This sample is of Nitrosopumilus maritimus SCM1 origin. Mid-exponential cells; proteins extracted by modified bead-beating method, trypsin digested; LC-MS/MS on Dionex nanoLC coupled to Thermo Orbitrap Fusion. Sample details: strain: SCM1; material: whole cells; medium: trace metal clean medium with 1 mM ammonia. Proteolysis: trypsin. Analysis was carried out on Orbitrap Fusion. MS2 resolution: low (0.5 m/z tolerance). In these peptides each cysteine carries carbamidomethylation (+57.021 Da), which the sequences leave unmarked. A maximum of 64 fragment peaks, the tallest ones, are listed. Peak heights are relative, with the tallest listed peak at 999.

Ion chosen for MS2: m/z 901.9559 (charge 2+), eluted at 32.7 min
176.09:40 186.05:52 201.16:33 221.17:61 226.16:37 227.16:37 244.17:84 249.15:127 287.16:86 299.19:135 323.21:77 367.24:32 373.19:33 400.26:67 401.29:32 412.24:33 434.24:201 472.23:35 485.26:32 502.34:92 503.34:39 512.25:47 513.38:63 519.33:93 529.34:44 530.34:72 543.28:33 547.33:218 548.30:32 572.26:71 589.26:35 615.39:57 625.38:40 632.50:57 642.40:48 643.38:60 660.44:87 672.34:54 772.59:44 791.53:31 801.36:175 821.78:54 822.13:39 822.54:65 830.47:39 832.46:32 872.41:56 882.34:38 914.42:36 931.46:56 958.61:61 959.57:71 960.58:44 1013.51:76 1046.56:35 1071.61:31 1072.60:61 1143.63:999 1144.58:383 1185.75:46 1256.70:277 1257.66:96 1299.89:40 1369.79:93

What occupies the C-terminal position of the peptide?
Lysine, symbol K.

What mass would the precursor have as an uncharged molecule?
1801.897 Da, calculated as (m/z − 1.00728) × 2.

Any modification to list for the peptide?
Nope.

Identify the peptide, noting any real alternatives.
1) FTGQIIPDCGLEEVPK (99%)

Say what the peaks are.
1143.63 -> y10, 1144.58 -> y10 M+1, 1256.70 -> y11, 547.33 -> b5, 434.24 -> b4, 249.15 -> b2, 1257.66 -> y11 M+1, 1369.79 -> y12, 519.33 -> a5, 660.44 -> b6, 244.17 -> y2, 530.34 -> b5-17, 1072.60 -> b10-17, 221.17 -> a2, 643.38 -> b6-17, 632.50 -> a6, 872.41 -> b8, 931.46 -> y8, 642.40 -> b6-18, 529.34 -> b5-18, 226.16 -> y2-18, 914.42 -> y8-17, 1046.56 -> y9, 472.23 -> y4, 548.30 -> b5 M+1, 1071.61 -> b10-18

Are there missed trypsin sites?
There are none.

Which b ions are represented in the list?
b2, b4, b5, b6 and b8.

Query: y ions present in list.
y2, y4, y8, y9, y10, y11 and y12.